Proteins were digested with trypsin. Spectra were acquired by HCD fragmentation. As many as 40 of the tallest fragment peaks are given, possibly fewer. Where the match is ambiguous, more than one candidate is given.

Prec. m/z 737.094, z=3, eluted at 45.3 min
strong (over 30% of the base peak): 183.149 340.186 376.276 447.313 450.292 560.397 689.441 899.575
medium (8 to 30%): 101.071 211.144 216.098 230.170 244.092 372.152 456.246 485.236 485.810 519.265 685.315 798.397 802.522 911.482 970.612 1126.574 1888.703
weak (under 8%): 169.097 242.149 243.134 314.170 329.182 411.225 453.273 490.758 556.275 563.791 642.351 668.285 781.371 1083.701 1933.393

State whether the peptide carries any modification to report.
Yes, the peptide has a TMT 6/10/11-plex tag on K19.

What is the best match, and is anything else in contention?
NEQIAELLSGAIAPIELAK(tmt)
Posterior probability: 99%

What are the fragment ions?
[(101.071, "immonium Q"), (169.097, "internal AP"), (183.149, "internal PI-28"), (211.144, "internal PI"), (216.098, "a2"), (230.170, "tag ion"), (242.149, "internal QI"), (243.134, "internal EL"), (244.092, "b2"), (314.170, "internal IAE"), (329.182, "internal LSGA"), (340.186, "internal PIE"), (372.152, "b3"), (376.276, "y1"), (411.225, "internal APIE"), (447.313, "y2"), (450.292, "y6^2+"), (453.273, "internal PIEL"), (485.236, "b4"), (485.810, "y7^2+"), (556.275, "b5"), (560.397, "y3"), (668.285, "b6-17"), (685.315, "b6"), (689.441, "y4"), (781.371, "b7-17"), (798.397, "b7"), (802.522, "y5"), (899.575, "y6"), (911.482, "b8"), (970.612, "y7"), (1083.701, "y8"), (1126.574, "b11")]

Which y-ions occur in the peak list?
y1, y2, y3, y4, y5, y6, y7 and y8.

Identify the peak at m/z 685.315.
Peak at m/z 685.315, assigned b6: the first 6 residues (NEQIAE), charge 1+.